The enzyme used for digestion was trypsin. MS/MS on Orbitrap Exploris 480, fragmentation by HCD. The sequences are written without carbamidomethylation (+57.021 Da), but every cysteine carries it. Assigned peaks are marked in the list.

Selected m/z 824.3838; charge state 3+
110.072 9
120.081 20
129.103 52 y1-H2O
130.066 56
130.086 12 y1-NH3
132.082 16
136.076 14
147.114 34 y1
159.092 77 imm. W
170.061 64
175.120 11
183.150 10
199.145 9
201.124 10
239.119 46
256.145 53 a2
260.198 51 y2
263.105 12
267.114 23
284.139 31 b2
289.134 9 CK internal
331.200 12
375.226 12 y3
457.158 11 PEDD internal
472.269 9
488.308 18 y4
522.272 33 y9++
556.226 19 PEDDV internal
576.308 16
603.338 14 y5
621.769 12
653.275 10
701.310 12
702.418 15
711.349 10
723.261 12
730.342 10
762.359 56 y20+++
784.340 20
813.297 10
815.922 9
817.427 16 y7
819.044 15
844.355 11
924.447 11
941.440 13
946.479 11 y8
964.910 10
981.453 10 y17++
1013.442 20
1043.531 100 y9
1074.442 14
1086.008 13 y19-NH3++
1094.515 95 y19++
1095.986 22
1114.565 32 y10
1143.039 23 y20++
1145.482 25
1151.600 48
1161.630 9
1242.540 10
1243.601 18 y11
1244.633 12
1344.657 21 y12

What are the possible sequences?
WPPEDDVCKTEAPEDVDLDLK (99%)